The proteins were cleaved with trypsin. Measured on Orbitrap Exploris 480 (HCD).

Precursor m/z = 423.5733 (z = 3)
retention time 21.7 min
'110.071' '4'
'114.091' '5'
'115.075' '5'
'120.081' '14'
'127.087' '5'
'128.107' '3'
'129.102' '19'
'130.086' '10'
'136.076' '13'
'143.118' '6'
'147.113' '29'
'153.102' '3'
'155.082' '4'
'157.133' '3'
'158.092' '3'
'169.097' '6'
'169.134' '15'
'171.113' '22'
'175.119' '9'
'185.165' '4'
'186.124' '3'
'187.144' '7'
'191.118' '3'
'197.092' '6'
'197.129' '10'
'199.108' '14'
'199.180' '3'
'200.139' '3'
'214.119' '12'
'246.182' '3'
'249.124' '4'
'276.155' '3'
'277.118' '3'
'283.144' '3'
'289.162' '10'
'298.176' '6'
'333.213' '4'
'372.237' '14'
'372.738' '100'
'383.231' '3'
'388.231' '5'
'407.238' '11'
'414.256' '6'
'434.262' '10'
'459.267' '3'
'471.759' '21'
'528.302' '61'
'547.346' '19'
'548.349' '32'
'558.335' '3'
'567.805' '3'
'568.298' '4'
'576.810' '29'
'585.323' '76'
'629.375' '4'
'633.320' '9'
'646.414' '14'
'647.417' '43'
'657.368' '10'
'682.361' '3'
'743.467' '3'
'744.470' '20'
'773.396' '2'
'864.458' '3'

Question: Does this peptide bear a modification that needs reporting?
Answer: Modifications to report: none.

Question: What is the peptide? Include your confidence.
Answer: VNLERPTAVGGR (confident)

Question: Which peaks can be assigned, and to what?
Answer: [(158.092, "y1-NH3"), (175.119, "y1"), (186.124, "a2"), (197.092, "b2-NH3"), (214.119, "b2"), (289.162, "y3"), (388.231, "y4"), (407.238, "y8^2"), (459.267, "y5"), (471.759, "y9^2"), (528.302, "y10^2"), (576.810, "y11-NH3^2"), (585.323, "y11^2"), (657.368, "y7"), (864.458, "b8-NH3")]
Likely also present: TPVLTSVK, charge 2, m/z 422.76; its peaks: y1 147.113, b2 199.108, y2 246.182, b3 298.176, y3 333.213, y4 434.262, y5 547.346, y6 646.414, y7 743.467